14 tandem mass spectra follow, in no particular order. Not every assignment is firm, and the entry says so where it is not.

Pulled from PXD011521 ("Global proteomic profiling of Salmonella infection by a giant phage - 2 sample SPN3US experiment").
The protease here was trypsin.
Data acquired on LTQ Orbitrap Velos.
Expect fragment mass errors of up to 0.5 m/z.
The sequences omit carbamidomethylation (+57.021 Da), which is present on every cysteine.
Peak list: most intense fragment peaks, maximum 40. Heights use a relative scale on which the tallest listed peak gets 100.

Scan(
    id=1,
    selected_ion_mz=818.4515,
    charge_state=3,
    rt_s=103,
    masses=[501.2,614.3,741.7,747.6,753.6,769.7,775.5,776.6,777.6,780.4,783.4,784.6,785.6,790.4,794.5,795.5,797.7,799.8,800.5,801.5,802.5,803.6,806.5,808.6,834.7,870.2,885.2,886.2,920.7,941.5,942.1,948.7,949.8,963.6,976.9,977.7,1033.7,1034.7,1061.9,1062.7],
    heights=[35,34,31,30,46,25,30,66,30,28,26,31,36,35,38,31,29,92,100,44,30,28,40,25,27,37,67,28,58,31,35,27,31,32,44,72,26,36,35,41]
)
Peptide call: not identified
Observed mass: 2452.333 Da

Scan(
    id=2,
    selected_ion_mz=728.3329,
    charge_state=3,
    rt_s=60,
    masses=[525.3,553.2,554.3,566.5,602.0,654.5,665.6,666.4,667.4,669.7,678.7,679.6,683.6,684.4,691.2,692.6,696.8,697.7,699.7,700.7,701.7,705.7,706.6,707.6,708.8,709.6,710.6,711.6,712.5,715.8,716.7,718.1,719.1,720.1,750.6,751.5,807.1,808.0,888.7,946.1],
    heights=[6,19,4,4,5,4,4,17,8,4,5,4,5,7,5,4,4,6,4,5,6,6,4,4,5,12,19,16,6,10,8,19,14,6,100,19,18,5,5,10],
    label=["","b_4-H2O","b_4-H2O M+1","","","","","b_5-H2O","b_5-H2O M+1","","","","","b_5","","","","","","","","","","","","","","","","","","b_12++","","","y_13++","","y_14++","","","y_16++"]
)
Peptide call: EYDYLPEAAREPDDLCVK, probability 99%
Mods: only the fixed ones; Chemical formula: C95H143N23O34S; Bond coverage: 4 of 17; Observed mass: 2181.977 Da

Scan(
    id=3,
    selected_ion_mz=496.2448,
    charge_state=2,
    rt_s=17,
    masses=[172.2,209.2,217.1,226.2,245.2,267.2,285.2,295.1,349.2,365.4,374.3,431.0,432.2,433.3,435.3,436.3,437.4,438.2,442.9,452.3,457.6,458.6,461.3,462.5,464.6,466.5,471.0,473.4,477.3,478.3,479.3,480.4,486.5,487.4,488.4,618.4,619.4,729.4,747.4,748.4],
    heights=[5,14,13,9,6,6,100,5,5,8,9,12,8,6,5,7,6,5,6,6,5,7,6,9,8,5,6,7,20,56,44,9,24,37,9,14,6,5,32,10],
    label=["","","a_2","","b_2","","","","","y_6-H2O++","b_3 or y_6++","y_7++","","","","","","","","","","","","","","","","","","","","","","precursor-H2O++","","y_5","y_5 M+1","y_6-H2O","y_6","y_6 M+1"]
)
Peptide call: MLEGEREK, probability 50%
Observed mass: 990.475 Da

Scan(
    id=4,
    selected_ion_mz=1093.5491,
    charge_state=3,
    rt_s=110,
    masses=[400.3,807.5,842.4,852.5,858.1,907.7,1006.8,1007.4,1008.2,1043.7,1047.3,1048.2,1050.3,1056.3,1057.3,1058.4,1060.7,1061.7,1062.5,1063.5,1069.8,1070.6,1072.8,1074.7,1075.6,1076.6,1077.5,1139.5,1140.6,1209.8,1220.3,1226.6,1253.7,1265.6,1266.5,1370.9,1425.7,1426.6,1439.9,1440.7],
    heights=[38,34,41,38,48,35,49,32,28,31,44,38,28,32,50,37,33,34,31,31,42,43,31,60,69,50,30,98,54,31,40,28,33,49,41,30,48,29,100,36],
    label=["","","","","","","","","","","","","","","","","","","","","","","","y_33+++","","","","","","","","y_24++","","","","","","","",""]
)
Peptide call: GGTGLGLAISASLAEAMGGTLTVSSTLHVGSCFR, probability 40%
Observed mass: 3277.625 Da

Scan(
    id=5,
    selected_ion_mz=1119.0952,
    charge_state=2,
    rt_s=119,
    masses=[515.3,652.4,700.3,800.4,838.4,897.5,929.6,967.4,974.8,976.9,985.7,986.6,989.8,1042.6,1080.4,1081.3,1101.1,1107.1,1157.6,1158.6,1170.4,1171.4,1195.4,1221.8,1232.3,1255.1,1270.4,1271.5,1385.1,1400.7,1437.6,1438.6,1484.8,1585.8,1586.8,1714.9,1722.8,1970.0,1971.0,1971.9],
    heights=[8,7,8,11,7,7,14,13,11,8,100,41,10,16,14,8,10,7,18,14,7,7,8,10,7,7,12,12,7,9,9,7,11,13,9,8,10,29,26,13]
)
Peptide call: unidentified
Observed mass: 2236.176 Da

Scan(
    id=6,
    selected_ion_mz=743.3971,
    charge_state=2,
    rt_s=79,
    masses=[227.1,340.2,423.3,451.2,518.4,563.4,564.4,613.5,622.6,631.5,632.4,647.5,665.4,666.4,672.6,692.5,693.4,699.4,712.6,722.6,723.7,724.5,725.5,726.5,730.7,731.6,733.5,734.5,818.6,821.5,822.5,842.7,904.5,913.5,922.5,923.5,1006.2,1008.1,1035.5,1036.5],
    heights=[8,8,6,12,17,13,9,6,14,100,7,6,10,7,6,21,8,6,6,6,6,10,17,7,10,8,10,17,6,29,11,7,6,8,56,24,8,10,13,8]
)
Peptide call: unknown
Observed mass: 1484.780 Da

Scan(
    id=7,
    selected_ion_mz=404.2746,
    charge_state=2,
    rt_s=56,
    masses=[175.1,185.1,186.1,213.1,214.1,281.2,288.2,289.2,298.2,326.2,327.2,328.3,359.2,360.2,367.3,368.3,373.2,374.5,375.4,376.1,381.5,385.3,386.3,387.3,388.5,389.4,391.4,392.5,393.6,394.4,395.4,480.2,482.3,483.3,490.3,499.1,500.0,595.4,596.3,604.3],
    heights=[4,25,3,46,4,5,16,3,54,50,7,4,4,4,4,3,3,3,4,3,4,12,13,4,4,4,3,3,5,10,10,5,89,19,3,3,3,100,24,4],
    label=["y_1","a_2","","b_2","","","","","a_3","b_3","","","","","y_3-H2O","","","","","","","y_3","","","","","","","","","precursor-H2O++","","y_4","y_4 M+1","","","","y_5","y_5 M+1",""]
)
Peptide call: LVLPIPR, probability 70%
Observed mass: 806.535 Da

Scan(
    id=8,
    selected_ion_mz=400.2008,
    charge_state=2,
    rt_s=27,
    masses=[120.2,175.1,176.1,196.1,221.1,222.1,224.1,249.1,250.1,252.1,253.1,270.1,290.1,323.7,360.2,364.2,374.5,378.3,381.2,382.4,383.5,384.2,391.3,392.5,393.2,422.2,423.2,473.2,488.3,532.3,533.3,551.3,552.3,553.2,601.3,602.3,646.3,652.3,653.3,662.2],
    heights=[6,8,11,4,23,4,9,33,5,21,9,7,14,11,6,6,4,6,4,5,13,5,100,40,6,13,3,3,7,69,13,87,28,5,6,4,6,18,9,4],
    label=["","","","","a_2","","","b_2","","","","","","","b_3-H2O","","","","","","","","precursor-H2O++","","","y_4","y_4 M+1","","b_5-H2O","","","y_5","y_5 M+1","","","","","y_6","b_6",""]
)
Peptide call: FTEGAFK, probability 85%
Mods: none; Chemical formula: C38H54N8O11; Bond coverage: 4 of 6; Observed mass: 798.387 Da

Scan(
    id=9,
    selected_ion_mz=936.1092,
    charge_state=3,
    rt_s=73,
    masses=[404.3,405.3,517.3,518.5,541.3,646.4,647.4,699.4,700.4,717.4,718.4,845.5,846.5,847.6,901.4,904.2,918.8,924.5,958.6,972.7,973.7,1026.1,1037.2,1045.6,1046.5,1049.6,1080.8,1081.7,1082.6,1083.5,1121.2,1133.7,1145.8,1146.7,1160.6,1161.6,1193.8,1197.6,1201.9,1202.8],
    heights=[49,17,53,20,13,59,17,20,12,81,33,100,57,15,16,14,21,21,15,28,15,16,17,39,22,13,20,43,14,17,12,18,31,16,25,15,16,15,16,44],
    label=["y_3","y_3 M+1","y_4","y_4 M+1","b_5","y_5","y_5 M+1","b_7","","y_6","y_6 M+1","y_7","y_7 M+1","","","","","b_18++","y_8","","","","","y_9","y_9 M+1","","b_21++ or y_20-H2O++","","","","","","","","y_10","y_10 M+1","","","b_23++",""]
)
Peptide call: ELAVQSANSTNSQSDLDSIQAEITQR via the M+1 peak, probability 90%
Mods: none; Chemical formula: C113H189N35O48; Bond coverage: 10 of 25; Observed mass: 2805.306 Da (M+1 peak)

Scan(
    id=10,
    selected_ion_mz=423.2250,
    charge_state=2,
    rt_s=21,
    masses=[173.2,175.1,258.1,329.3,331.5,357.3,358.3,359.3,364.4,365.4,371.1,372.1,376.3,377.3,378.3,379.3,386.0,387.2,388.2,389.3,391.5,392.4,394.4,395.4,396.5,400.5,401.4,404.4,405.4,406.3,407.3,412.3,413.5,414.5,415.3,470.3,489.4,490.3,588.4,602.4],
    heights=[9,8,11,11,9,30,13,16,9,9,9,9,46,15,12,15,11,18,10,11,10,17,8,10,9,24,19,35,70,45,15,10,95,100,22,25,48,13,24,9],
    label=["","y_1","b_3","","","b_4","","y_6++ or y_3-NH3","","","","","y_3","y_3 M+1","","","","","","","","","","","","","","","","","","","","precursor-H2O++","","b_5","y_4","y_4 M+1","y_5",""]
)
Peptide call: AGEVLSNR, probability 90%
Mods: none; Chemical formula: C34H60N12O13; Bond coverage: 4 of 7; Observed mass: 844.435 Da

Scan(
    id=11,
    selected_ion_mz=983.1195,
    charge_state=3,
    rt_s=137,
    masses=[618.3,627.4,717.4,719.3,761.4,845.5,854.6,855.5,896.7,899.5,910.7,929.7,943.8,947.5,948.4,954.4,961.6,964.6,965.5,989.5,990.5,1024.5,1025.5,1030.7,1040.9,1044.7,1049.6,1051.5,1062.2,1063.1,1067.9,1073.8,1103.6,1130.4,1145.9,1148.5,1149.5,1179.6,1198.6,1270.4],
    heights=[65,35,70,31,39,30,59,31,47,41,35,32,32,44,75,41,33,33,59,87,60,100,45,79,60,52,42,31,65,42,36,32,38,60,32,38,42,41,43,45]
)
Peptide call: none found
Observed mass: 2946.337 Da

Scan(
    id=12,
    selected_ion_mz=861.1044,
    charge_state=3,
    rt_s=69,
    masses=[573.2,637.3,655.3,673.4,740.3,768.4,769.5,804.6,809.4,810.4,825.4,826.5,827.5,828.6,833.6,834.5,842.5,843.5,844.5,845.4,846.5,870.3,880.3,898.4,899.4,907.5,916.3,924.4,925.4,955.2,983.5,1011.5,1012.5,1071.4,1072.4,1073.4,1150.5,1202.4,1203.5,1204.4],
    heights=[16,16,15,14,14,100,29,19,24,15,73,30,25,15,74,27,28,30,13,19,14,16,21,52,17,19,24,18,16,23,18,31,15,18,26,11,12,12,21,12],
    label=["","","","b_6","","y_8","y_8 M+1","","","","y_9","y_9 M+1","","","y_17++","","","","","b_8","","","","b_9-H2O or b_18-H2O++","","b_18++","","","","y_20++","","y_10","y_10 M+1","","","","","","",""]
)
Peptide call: EETITVTAAPAAQESAWGPAPTIAAK, probability 60%
Observed mass: 2580.291 Da

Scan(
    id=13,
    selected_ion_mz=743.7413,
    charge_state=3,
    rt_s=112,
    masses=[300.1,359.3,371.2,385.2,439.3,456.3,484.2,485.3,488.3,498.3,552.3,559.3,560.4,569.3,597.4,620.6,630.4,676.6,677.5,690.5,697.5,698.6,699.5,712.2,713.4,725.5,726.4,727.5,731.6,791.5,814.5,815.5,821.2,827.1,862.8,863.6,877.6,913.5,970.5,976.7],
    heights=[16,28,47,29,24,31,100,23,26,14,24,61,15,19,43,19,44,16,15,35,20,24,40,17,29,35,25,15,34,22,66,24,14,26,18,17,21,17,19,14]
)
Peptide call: unknown
Observed mass: 2228.202 Da

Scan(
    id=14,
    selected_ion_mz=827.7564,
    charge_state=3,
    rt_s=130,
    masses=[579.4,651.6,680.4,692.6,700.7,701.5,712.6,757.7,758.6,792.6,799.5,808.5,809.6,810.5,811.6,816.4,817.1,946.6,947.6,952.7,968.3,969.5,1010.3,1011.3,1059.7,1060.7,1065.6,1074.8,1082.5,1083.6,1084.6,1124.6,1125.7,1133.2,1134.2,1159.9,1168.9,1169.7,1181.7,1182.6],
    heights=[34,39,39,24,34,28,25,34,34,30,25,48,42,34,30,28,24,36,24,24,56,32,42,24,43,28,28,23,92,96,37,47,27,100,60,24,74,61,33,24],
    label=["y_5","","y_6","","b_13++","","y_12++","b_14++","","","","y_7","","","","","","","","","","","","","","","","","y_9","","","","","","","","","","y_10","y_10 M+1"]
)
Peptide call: TKINGNVAFILEVNCQTDFVAK, probability 90%
Mods: only the fixed ones; Chemical formula: C110H177N29O34S; Bond coverage: 7 of 21; Observed mass: 2480.247 Da